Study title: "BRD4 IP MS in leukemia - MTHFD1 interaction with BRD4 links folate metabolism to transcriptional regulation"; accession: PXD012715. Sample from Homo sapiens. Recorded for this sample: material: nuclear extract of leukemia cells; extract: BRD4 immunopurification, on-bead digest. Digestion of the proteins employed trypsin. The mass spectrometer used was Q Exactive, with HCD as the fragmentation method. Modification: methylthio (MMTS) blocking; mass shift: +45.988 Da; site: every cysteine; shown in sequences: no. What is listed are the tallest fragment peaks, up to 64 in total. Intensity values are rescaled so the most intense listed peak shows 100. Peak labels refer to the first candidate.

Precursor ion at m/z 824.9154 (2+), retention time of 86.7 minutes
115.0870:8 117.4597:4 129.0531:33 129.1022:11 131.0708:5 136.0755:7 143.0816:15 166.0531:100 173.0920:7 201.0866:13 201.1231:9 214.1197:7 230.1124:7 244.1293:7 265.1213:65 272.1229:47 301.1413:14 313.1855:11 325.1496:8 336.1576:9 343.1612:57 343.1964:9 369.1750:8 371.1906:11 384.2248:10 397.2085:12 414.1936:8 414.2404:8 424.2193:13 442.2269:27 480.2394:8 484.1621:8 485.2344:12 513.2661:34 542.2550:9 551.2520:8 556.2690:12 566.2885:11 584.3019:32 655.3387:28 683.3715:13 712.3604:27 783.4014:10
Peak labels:
  166.0531 y(1)+
  265.1213 y(2)+
  336.1576 y(3)+
  143.0816 b(2)+
  272.1229 b(3)+
  343.1612 b(4)+
  442.2269 b(5)+
  513.2661 b(6)+
  584.3019 b(7)+
  655.3387 b(8)+
  201.1231 y(2)-CH4SO+
  343.1964 y(4)-CH4SO+
  325.1496 b(4)-H2O+
  424.2193 b(5)-H2O+
  566.2885 b(7)-H2O+
  115.0870 a(2)+
  244.1293 a(3)+
  173.0920 AT internal
  201.0866 AE internal
  214.1197 AAA internal
  230.1124 TGA internal
  313.1855 AVAA internal
  371.1906 AEAV internal
Match: AAEAVAAAVGTGATTAAVM[Oxidation] (confident, 98%)
Modifications: oxidation on M19; Intensity explained: 70%; From protein: Microtubule-associated protein 1B (MAP1B, P46821); Taxon: Homo sapiens; Measured neutral mass: 1647.816 Da; Peptide ends: one end was not made by the enzyme